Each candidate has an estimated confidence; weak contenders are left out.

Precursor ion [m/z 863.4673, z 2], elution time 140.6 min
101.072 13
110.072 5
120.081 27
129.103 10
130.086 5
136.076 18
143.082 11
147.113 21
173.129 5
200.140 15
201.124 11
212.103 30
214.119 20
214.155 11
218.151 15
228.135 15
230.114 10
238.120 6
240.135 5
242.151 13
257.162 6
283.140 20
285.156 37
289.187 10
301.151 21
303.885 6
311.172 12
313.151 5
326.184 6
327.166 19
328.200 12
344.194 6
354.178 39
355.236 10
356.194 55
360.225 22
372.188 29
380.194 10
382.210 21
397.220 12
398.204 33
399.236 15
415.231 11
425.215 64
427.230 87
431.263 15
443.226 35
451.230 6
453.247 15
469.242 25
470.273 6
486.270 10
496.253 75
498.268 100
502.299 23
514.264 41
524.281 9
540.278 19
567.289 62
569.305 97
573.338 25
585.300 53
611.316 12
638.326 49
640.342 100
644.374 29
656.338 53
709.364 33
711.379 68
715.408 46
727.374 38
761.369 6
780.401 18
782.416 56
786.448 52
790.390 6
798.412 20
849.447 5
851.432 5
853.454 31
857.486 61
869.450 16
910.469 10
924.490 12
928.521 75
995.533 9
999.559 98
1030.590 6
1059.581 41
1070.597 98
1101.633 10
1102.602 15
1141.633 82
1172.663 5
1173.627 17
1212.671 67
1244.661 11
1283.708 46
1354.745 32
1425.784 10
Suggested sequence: GGVSAAAAAAAAAAAAARQAK 90%
Elemental formula: C71H124N26O24
Error: -4.7 ppm
Precursor neutral mass: 1724.920 Da
Order not fixed by the main ion series: G1-V3, R18-Q19
Matched peaks: 101.072 imm. Q | 129.103 y(1)-H2O | 130.086 y(1)-NH3 | 143.082 int AA | 147.113 y(1) | 200.140 y(2)-H2O | 201.124 y(2)-NH3 | 212.103 int SAA-H2O | 214.119 b(3) | 218.151 y(2) | 230.114 int SAA | 283.140 b(4)-H2O | 285.156 int AAAA | 301.151 b(4) | 344.194 a(5) | 354.178 b(5)-H2O | 372.188 b(5) | 425.215 b(6)-H2O | 443.226 b(6) | 496.253 b(7)-H2O | 502.299 y(4) | 514.264 b(7) | 567.289 b(8)-H2O | 573.338 y(5) | 585.300 b(8) | 638.326 b(9)-H2O | 644.374 y(6) | 656.338 b(9) | 709.364 b(10)-H2O | 715.408 y(7) | 727.374 b(10) | 780.401 b(11)-H2O | 786.448 y(8) | 798.412 b(11) | 851.432 b(12)-H2O | 857.486 y(9) | 869.450 b(12) | 928.521 y(10) | 999.559 y(11) | 1070.597 y(12) | 1141.633 y(13) | 1212.671 y(14) | 1283.708 y(15) | 1354.745 y(16) | 1425.784 y(17)

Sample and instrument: Biological source: Homo sapiens. The technique used to fragment the peptides was HCD.